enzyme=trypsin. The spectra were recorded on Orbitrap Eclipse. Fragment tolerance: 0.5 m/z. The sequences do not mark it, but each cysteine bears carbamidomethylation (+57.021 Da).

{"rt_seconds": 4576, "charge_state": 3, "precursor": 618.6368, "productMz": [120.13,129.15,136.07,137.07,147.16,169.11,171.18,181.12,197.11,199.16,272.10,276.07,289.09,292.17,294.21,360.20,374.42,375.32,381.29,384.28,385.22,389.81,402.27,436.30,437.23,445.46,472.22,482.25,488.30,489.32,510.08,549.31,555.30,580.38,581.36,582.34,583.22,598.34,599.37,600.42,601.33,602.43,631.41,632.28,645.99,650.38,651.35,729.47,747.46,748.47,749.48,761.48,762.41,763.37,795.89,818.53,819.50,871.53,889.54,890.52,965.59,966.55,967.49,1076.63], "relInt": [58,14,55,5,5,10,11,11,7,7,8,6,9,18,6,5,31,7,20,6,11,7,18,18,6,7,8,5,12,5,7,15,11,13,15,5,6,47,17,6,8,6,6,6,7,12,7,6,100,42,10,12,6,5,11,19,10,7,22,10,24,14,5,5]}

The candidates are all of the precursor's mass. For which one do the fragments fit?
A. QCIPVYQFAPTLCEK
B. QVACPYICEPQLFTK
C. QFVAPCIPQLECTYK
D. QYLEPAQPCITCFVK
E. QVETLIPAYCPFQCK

Option A. Matched fragment ions of the b and y series: 14 for A, 1 for B, 3 for C, 5 for D and 3 for E.

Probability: 99%
Assignments:
120.13: immonium F
129.15: y1-H2O
136.07: immonium Y
147.16: y1
272.10: b2-NH3
289.09: b2
374.42: y6++ or a3
381.29: b6++
384.28: b3-H2O
385.22: b3-NH3
402.27: b3
436.30: y3
437.23: y3 isotope
445.46: b7++
482.25: b4-NH3
549.31: y4
580.38: b5-H2O
581.36: b5-NH3
582.34: b5-NH3 isotope
598.34: b5
599.37: b5 isotope
650.38: y5
729.47: y6-H2O
747.46: y6
748.47: y6 isotope
761.48: b6
762.41: b6 isotope
818.53: y7
819.50: y7 isotope
871.53: b7-H2O
889.54: b7
890.52: b7 isotope
965.59: y8
966.55: y8 isotope
1076.63: y9-NH3